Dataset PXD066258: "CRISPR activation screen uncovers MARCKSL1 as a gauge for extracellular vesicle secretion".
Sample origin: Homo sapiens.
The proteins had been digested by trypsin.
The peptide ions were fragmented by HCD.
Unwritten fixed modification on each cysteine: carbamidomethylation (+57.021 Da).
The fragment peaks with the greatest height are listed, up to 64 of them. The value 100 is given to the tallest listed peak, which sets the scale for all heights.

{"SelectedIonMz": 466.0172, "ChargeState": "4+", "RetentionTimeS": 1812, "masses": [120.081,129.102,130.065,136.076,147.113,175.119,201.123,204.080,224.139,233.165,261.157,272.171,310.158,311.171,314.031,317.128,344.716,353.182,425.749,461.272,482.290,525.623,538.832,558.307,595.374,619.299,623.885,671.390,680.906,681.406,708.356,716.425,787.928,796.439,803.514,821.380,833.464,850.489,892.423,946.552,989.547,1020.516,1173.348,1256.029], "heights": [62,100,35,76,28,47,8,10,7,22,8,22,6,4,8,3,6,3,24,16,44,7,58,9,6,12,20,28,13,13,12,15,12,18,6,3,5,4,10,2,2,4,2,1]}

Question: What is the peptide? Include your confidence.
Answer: LGVCANGLLIYKDRLR - 99%

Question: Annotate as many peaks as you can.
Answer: 136.076 [immonium Y]; 175.119 [y1]; 317.128 [internal-GVC]; 425.749 [y6++]; 482.290 [y7++]; 538.832 [y8++]; 595.374 [y9++]; 623.885 [y10++]; 680.906 [y11++]; 681.406 [y11++ iso1]; 716.425 [y12++]; 787.928 [y13-NH3++]; 796.439 [y13++]; 833.464 [y6-NH3]; 850.489 [y6]; 946.552 [y7-NH3]

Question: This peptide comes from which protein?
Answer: Band 4.1-like protein 2 (EPB41L2, O43491), residues 421 to 436.

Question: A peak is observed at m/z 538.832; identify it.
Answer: Peak m/z 538.832 -> y8++: the last 8 residues (LIYKDRLR), charge 2+.